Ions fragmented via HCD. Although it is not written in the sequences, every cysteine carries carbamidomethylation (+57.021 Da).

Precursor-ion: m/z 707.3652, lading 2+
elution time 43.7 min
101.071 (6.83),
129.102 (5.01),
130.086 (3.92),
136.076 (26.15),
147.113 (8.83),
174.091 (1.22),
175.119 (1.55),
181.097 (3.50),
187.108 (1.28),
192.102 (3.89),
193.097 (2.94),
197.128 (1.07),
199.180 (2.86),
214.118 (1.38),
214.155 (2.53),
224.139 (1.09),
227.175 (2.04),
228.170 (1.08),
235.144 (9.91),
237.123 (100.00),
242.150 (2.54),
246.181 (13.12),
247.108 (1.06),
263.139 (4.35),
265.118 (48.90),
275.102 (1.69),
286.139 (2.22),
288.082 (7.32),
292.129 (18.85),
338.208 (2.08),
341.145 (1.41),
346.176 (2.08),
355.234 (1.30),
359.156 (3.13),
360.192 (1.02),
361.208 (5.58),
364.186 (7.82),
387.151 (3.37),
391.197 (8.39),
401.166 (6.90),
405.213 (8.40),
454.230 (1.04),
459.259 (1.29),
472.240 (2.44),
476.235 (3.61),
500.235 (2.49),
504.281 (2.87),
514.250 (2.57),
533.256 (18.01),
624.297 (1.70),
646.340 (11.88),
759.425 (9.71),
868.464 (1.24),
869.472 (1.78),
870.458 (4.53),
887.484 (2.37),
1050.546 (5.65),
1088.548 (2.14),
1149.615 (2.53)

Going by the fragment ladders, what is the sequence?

The precursor ion (m/z 707.3652, charge 2+) has a neutral mass of 1412.716 Da.

With water plus a proton (19.018) as the starting point, the y ladder from the C-terminus reads:
y1 147.113: +128.095 = K
y2 246.181: +99.068 = V
y3 361.208: +115.027 = D
y4 476.235: +115.027 = D
y5 533.256: +57.021 = G
y6 646.340: +113.084 = L/I
y7 759.425: +113.085 = L/I
y8 887.484: +128.059 = Q
y9 1050.546: +163.062 = Y
y10 1149.615: +99.069 = V
From: last y ion; to: whole peptide (MH+); difference: 264.11 = a gap that fits T + Y (order open)

b ladder, read from the N-terminal end, beginning with a proton (1.007):
b2 265.118: +264.111 = a gap that fits T + Y (order open)
b3 364.186: +99.068 = V

Sequence with mass gaps: [gap 264.111]VYQLLGDDVK. L is written for L/I.

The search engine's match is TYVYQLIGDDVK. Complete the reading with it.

TY accounts for the 264.111 gap (calc. 264.111).
The peptide's calculated mass is 1412.719 Da.

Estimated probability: 99%
Annotation: 101.071 = Imm-Q; 129.102 = y1-H2O; 130.086 = y1-NH3; 136.076 = Imm-Y; 147.113 = y1; 199.180 = int LI-CO; 214.155 = int QL-CO; 227.175 = int LI; 228.170 = y2-H2O; 235.144 = int YV-CO; 237.123 = a2; 242.150 = int QL; 246.181 = y2; 247.108 = b2-H2O; 263.139 = int YV; 265.118 = b2; 286.139 = int IGD; 288.082 = int GDD; 292.129 = int YQ; 346.176 = b3-H2O; 355.234 = int QLI; 361.208 = y3; 364.186 = b3; 387.151 = int GDDV; 391.197 = int VYQ; 401.166 = int IGDD; 405.213 = int YQL; 476.235 = y4; 504.281 = int VYQL; 533.256 = y5; 646.340 = y6; 759.425 = y7; 869.472 = y8-H2O; 870.458 = y8-NH3; 887.484 = y8; 1050.546 = y9; 1149.615 = y10